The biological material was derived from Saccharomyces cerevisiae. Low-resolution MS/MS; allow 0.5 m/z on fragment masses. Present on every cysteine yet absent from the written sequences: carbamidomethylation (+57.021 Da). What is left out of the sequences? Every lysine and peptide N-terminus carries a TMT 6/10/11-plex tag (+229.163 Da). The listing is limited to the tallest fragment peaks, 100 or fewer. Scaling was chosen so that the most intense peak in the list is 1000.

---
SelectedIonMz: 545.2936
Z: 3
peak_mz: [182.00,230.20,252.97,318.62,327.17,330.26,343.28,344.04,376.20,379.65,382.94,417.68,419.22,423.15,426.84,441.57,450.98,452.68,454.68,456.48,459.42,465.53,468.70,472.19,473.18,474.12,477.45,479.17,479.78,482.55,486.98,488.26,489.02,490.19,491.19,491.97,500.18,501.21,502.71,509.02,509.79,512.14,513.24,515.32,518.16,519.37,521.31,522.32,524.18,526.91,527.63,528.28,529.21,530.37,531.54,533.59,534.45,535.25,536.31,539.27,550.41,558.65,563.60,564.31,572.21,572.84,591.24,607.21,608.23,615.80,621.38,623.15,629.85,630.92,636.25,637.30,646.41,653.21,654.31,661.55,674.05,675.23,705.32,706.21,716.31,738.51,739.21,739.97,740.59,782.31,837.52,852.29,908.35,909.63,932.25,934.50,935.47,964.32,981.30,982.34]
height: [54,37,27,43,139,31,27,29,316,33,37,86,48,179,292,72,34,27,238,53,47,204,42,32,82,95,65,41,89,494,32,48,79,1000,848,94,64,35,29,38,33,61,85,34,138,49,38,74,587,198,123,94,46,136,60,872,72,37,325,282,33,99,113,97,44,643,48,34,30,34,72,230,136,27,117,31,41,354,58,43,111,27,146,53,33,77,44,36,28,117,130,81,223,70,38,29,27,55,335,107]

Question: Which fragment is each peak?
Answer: 376.20: y1 +K, 653.21: y3 +YN, 327.17: y3²⁺, 782.31: y4 +E, 465.53: y5²⁺ +M[Oxidation], 591.24: b3 +LFT, 705.32: b4 +N, 852.29: b5 +M[Oxidation], 426.84: b5²⁺, 981.30: b6 +E, 629.85: b8²⁺ +YN, 636.25: y3-NH3, 513.24: y6-H2O²⁺, 417.68: b5-H2O²⁺, 490.19: y2 or b2, 572.84: y7²⁺ or b7²⁺, 539.27: p-H2O³⁺, 637.30: y3-NH3 isotope, 654.31: y3 isotope, 706.21: b4 isotope, 982.34: b6 isotope

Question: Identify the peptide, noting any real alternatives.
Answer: LFTNM[Oxidation]EYNK (confident, 99%)